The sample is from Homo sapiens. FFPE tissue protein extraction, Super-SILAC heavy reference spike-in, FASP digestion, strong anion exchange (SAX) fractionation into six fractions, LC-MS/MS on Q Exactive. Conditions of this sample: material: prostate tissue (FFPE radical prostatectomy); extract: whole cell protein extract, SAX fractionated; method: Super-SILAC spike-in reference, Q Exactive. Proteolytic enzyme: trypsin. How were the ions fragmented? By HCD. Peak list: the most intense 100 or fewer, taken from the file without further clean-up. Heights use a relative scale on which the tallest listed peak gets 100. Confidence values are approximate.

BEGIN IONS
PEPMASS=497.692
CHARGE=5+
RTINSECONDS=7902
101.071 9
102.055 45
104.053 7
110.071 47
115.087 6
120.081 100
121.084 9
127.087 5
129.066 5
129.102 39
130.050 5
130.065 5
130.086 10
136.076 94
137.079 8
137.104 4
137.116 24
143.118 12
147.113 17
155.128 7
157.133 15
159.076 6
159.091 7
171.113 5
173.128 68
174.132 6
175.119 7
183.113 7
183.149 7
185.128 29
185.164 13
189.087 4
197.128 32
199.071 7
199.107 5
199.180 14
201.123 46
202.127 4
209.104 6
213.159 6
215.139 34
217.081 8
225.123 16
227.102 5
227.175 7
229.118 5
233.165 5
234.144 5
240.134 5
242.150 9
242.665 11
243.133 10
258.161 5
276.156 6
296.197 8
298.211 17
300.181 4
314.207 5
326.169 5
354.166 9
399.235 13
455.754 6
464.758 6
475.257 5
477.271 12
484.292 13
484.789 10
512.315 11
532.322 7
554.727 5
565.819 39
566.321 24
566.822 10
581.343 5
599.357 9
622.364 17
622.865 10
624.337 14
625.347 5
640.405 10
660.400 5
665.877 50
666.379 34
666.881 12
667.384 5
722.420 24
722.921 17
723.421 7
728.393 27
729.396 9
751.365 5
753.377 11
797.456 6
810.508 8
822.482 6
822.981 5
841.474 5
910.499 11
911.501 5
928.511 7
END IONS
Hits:
1. LRELSELSLLSLYGIHKQKEK: firm, 99%
Calculated mass: 2483.4112 Da
Matched intensity: 50%
From protein: Prostatic acid phosphatase (ACP3, P15309)
Marked peaks: 147.113 -> y1, 276.156 -> y2, 660.400 -> y5, 797.456 -> y6, 484.292 -> y8 2+, 565.819 -> y9 2+, 622.364 -> y10 2+, 665.877 -> y11 2+, 722.420 -> y12 2+, 822.482 -> y14 2+, 399.235 -> b3, 512.315 -> b4, 599.357 -> b5, 300.181 -> b5 2+, 728.393 -> b6, 841.474 -> b7, 928.511 -> b8, 464.758 -> b8 2+, 129.102 -> y1-H2O, 130.086 -> y1-NH3, 127.087 -> b2-NH3 2+, 581.343 -> b5-H2O, 910.499 -> b8-H2O, 455.754 -> b8-H2O 2+, 296.197 -> int(LSL-H2O), 314.207 -> int(LSL), 477.271 -> int(LSLY), 101.071 -> immonium Q, 102.055 -> immonium E, 110.071 -> immonium H, 136.076 -> immonium Y, 137.079 -> immonium Y isotope, 484.789 -> y8 2+ isotope, 566.321 -> y9 2+ isotope, 566.822 -> y9 2+ 2nd isotope, 622.865 -> y10 2+ isotope, 666.379 -> y11 2+ isotope, 666.881 -> y11 2+ 2nd isotope, 667.384 -> y11 2+ 3rd isotope, 722.921 -> y12 2+ isotope, 723.421 -> y12 2+ 2nd isotope, 729.396 -> b6 isotope, 822.981 -> y14 2+ isotope, 911.501 -> b8-H2O isotope